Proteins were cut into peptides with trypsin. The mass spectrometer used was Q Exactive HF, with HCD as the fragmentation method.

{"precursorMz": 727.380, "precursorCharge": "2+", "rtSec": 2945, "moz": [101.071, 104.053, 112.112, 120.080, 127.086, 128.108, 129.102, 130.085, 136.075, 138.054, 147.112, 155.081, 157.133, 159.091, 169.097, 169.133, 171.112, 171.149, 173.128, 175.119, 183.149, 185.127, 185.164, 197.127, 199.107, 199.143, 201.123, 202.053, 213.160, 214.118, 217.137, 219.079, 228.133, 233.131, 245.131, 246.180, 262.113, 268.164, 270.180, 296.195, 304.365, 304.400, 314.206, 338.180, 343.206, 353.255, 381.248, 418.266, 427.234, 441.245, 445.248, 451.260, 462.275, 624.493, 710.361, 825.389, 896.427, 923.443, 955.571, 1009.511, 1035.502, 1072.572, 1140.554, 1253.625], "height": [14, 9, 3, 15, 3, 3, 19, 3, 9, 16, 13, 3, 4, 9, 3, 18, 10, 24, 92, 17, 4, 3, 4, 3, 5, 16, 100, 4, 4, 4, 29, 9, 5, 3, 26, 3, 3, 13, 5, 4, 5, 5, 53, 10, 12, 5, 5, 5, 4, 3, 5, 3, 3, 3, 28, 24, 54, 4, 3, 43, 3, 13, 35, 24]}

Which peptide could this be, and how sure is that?
1. TVLMIADQMLYR - 99%

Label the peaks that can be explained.
immonium Q at 101.071, immonium M at 104.053, immonium Y at 136.075, internal IA-CO at 157.133, a2 at 173.128, y1 at 175.119, internal IA at 185.127, internal VL-CO at 185.164, b2 at 201.123, internal VL at 213.160, internal LM-CO at 217.137, internal LM at 245.131, b3-H2O at 296.195, b3 at 314.206, y2 at 338.180, b4-H2O at 427.234, b4 at 445.248, y3 at 451.260, y5 at 710.361, y6 at 825.389, y7 at 896.427, y8 at 1009.511, y9 at 1140.554, y10 at 1253.625

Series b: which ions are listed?
b2, b3 and b4.

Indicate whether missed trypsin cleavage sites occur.
Zero.

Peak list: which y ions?
y1, y2, y3, y5, y6, y7, y8, y9 and y10.